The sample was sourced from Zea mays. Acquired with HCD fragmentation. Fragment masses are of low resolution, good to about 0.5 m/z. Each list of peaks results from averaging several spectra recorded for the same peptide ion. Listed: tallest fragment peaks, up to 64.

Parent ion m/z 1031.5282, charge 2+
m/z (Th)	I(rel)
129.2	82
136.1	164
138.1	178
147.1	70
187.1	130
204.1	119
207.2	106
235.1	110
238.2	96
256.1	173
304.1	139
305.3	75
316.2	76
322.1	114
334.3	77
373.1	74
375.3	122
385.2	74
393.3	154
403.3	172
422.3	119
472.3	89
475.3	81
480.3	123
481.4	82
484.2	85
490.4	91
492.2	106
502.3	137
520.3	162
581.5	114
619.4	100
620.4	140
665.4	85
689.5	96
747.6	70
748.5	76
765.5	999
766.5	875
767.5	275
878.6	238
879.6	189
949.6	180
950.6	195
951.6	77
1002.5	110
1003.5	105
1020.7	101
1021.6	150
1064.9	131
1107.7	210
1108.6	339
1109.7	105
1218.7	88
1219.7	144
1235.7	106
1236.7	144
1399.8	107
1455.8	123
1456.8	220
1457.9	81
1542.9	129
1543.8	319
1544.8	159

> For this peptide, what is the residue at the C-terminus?
Lysine, written K.

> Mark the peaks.
147.1	y1
393.3	y3
480.3	y4
581.5	y5
765.5	y7
878.6	y8
949.6	y9
1020.7	y10
1107.7	y11
1235.7	y12
1455.8	y14
1542.9	y15
187.1	b2
520.3	b5
129.2	y1-18
375.3	y3-18
747.6	y7-18
748.5	y7-17
1218.7	y12-17
256.1	b3-18
403.3	b4-18
502.3	b5-18
492.2	a5
136.1	Y immonium

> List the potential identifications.
1. VSSFVSGYQSAALPSTSFVK (prob. 0.99)

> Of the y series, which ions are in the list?
y1, y3, y4, y5, y7, y8, y9, y10, y11, y12, y14 and y15.